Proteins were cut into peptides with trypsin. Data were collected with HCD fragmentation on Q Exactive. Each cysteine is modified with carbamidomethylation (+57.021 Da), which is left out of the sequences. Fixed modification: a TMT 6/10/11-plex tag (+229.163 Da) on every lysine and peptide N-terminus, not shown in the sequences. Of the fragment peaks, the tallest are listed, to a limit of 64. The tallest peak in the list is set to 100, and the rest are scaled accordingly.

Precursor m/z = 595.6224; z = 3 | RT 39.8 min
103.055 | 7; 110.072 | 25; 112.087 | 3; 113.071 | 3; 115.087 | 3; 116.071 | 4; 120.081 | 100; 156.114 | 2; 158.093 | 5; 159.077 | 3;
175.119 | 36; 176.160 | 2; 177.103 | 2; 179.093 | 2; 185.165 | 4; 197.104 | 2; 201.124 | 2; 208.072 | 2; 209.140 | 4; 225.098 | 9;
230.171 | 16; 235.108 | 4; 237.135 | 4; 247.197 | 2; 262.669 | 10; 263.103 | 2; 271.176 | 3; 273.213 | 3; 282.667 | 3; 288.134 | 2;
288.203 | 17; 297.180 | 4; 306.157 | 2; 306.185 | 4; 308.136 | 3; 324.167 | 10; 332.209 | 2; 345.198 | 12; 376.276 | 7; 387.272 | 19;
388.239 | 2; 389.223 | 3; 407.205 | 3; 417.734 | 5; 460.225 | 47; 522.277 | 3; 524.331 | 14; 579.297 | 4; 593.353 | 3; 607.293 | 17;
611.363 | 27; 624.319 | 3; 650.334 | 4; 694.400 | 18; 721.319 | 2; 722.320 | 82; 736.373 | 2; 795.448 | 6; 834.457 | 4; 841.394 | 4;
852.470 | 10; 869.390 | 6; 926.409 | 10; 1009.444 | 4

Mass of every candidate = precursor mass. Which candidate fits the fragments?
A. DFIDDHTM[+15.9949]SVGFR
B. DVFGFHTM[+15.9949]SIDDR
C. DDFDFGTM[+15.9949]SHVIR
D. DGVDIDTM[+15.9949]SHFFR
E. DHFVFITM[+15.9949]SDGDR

C. The b and y ions that match come to 3 for A, 2 for B, 13 for C, 2 for D and 2 for E.

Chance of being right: 99%
Labelled peaks: 110.072 imm. H | 112.087 imm. R-NH3 | 120.081 imm. F | 158.093 y1-NH3+ | 159.077 int. GT | 175.119 y1+ | 197.104 int. SH-CO | 209.140 int. HV-CO | 225.098 int. SH | 230.171 intact tag | 235.108 int. DF-CO | 237.135 int. HV | 262.669 y4++ | 263.103 int. DF | 271.176 y2-NH3+ | 288.203 y2+ | 297.180 y5-H2O++ | 306.157 int. SHV-H2O | 306.185 y5++ | 324.167 int. SHV | 345.198 b1+ | 387.272 y3+ | 460.225 b2+ | 524.331 y4+ | 579.297 a3+ | 593.353 y5-H2O+ | 607.293 b3+ | 611.363 y5+ | 694.400 y6-CH4SO+ | 722.320 b4+ | 795.448 y7-CH4SO+ | 841.394 a5+ | 852.470 y8-CH4SO+ | 869.390 b5+ | 926.409 b6+ | 1009.444 b7-H2O+